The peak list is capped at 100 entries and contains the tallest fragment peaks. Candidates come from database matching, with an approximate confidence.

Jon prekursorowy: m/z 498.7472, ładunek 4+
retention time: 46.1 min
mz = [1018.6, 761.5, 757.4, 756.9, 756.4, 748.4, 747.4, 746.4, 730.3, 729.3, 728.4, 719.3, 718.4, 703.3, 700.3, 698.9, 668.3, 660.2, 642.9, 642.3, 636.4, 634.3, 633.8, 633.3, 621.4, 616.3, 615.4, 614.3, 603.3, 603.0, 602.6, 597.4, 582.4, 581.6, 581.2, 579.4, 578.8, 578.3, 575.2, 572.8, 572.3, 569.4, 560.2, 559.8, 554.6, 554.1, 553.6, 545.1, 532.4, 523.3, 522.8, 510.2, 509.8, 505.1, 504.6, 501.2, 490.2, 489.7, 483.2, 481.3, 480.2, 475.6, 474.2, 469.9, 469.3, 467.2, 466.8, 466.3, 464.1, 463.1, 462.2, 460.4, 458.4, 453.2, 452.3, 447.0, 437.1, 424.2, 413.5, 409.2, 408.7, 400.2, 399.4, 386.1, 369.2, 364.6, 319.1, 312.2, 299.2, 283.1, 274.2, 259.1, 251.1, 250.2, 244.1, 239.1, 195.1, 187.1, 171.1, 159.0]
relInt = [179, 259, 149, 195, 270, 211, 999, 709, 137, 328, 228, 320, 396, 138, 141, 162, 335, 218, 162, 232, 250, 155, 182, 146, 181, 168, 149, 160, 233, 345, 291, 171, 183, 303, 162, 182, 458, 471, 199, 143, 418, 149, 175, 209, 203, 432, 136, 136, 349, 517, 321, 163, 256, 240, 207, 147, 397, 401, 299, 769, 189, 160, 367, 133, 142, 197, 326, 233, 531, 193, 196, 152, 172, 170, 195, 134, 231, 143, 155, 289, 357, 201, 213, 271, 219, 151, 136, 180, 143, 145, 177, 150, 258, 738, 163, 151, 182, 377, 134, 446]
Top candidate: GEM(ox)M(ox)DLQHGSLFLRTPK (high, 99%)
Molecular formula: C85H138N24O27S2
Calculated mass: 1990.9605 Da
Share of listed intensity explained: 20%
Bonds covered: 10 of 16
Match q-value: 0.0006
From protein: L-lactate dehydrogenase A chain (LDHA, P00338)
Order not fixed by the main ion series: G1-E2, L6-Q7, G9-S10, R14-T15, P16-K17
Peaks accounted for:
244.1 → y2 +PK
501.2 → y4 +RT
614.3 → y5 +L
761.5 → y6 +F
1018.6 → y9 +GSL
509.8 → y9²⁺
578.3 → y10²⁺ +H
698.9 → y12²⁺ +LQ
756.4 → y13²⁺ +D
603.0 → y15³⁺ +M(ox)M(ox)
187.1 → b2 +GE
559.8 → b10²⁺
746.4 → b13²⁺ +LFL
159.0 → a2
481.3 → y8²⁺ or b4
616.3 → b11²⁺ or b16³⁺

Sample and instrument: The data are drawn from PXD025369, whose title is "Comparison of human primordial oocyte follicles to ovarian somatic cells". This sample is of Homo sapiens origin. Conditions of this sample: clinical group: ovarian surgery patients. The proteins underwent trypsin digestion. Peptides were fragmented with HCD and the spectra were recorded on Orbitrap Eclipse. Expect fragment mass errors of up to 0.5 m/z.